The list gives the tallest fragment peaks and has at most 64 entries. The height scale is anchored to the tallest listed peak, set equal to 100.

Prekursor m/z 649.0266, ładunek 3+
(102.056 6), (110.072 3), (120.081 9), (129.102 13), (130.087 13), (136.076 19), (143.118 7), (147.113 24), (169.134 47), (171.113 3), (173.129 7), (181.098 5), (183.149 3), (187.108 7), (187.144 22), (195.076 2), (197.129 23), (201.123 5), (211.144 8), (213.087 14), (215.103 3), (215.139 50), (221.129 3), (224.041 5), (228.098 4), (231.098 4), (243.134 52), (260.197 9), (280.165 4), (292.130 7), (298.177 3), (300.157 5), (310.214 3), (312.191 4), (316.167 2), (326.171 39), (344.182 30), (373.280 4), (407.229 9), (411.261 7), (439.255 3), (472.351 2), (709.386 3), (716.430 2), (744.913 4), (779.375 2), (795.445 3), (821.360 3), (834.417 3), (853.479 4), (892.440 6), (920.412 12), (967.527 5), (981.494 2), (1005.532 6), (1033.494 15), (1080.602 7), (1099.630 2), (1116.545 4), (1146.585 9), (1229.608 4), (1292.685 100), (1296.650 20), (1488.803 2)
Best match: IETLPVPDINHDEVLIK
Estimated confidence: 0.99
Modified residues: none
Calculated monoisotopic mass: 1944.0568 Da
Precursor error: +0.6 ppm
Intensity explained: 71%
Cleavages seen: 11 of 16
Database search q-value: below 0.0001
Protein match: Sorbitol dehydrogenase (gutB, Q06004)
Position in protein: 22-38
Protein's organism: Bacillus subtilis
Neutral mass: 1944.058 Da
Fragment assignments: {"102.056": "immonium E", "110.072": "immonium H", "129.102": "y1-H2O", "130.087": "y1-NH3", "147.113": "y1", "169.134": "internal PV-CO", "183.149": "internal LP-CO", "187.144": "y3++", "197.129": "internal PV", "211.144": "internal LP", "213.087": "internal PD", "215.139": "a2", "231.098": "internal ET", "243.134": "b2", "260.197": "y2", "310.214": "internal LPV", "312.191": "internal TLP", "326.171": "b3-H2O", "344.182": "b3", "373.280": "y3", "411.261": "internal TLPV", "439.255": "b4-H2O", "472.351": "y4", "744.913": "y13++", "853.479": "y7", "967.527": "y8", "1080.602": "y9", "1292.685": "y11", "1488.803": "y13"}

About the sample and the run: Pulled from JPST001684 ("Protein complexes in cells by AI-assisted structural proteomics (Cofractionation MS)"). Taxon: Bacillus subtilis subsp. subtilis str. 168. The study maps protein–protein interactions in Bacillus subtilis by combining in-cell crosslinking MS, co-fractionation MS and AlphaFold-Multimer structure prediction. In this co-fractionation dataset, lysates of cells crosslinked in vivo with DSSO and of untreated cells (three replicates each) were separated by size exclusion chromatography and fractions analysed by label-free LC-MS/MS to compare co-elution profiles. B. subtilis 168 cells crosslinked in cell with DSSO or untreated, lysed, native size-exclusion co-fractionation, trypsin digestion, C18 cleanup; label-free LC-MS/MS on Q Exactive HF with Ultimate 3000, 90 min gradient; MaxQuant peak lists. Sample details: strain: 168. Proteolytic enzyme: trypsin.